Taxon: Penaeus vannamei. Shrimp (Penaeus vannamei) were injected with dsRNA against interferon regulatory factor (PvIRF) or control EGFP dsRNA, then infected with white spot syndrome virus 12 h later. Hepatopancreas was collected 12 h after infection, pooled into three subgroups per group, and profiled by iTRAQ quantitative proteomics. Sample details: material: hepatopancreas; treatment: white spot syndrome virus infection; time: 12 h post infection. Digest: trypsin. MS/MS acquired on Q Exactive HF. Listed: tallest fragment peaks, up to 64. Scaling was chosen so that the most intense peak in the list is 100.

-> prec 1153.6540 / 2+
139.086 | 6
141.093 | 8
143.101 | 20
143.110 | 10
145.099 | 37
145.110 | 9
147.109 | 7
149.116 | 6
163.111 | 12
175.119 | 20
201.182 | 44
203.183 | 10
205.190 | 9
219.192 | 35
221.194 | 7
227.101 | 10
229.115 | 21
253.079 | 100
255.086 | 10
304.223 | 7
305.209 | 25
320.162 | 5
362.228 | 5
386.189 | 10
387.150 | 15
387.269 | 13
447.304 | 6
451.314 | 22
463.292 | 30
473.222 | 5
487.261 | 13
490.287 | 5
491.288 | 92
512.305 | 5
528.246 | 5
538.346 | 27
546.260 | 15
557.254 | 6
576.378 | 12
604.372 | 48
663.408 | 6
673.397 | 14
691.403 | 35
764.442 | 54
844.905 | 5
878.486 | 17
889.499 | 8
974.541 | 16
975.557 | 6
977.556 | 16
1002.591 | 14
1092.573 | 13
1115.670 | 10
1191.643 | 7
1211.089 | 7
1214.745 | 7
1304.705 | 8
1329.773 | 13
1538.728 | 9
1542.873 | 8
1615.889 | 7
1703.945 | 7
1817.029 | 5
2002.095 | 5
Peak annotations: y1 = 451.31, y2 = 538.35, y4 = 764.44, y5 = 878.49, y6 = 977.56, y7 = 1092.57, y8 = 1191.64, y12 = 1615.89, b1 = 491.29, b2 = 604.37, b3 = 691.40, b5 = 889.50, b6 = 1002.59, b7 = 1115.67, b8 = 1214.75, b9 = 1329.77, b11 = 1542.87, b3-H2O = 673.40, a1 = 463.29, a2 = 576.38, a3 = 663.41, internal-PE = 227.10, tag ion = 305.21
Proposed sequence: (+304.21)-WISPTILVDVNPESK(+304.21)
Confidence: 0.90
Competing matches: none
Molecular formula: C92[13C]14H172N24[15N]2O30 | Mass error: -9.0 ppm | Share of listed intensity explained: 47% | Bonds covered: 12 of 14 | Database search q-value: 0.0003 | From protein: Aldehyde dehydrogenase family 3 member B1 (C7M84_011378, A0A3R7Q7A4) | Location: 312-326